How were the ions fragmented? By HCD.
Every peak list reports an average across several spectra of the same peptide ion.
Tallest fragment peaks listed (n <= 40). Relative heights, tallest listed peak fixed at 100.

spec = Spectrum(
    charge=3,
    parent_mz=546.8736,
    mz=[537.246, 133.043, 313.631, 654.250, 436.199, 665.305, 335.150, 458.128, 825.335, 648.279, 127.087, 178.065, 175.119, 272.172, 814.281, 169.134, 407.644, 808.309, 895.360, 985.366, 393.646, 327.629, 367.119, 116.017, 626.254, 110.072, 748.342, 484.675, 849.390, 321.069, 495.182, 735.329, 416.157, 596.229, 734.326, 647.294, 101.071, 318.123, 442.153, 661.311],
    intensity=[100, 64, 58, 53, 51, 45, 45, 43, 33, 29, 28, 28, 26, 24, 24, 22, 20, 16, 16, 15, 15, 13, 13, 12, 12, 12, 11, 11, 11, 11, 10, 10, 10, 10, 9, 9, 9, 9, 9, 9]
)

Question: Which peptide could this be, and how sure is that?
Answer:
1) C(+57.02)C(+57.02)HPVC(+57.02)C(+57.02)QTTC(+57.02)R - near certain, 99%

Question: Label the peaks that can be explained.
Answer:
m/z 101.071: imm. Q
m/z 110.072: imm. H
m/z 133.043: a1
m/z 175.119: y1
m/z 318.123: y2-NH3
m/z 321.069: b2
m/z 327.629: b5++
m/z 335.150: y2
m/z 407.644: b6++
m/z 436.199: y3
m/z 458.128: b3
m/z 484.675: y7-NH3++
m/z 537.246: y4
m/z 626.254: a5
m/z 647.294: y5-H2O
m/z 648.279: y5-NH3
m/z 654.250: b5
m/z 665.305: y5
m/z 808.309: y6-NH3
m/z 814.281: b6
m/z 825.335: y6
m/z 985.366: y7